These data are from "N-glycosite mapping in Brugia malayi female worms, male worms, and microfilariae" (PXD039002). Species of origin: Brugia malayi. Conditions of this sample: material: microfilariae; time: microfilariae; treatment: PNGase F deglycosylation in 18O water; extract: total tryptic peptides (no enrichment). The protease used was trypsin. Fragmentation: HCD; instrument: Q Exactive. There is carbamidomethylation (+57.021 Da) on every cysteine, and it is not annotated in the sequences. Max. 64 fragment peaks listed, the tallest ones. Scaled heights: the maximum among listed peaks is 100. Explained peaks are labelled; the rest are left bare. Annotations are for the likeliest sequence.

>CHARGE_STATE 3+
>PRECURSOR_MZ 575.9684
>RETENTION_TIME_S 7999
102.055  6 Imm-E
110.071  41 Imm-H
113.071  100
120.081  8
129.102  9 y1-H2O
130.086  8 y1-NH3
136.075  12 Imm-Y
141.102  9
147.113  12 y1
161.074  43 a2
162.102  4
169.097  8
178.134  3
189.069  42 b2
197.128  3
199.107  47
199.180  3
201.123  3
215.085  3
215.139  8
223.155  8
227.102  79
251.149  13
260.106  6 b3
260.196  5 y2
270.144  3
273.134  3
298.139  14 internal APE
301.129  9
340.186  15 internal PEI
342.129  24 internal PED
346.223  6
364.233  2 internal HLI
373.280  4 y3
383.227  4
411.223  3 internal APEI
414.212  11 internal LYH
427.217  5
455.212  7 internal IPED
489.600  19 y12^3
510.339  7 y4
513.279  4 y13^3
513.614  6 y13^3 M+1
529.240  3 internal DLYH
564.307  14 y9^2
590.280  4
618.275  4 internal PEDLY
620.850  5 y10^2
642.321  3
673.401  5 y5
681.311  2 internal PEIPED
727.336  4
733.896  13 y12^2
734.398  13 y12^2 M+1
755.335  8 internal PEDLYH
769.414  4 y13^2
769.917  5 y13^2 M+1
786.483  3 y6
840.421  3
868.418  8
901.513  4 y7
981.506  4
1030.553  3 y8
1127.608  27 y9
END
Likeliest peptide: GMAPEIPEDLYHLIK (99%)
Mods: none | Molecular formula: C79H124N18O23S | Theoretical neutral mass: 1724.8807 Da | Share of listed intensity explained: 54% | Bonds covered: 12 of 14 | Protein: Small ribosomal subunit protein uS15 (bma-rps-13, A0A0J9XQX2) | Taxon: Brugia malayi | Measured neutral mass: 1724.883 Da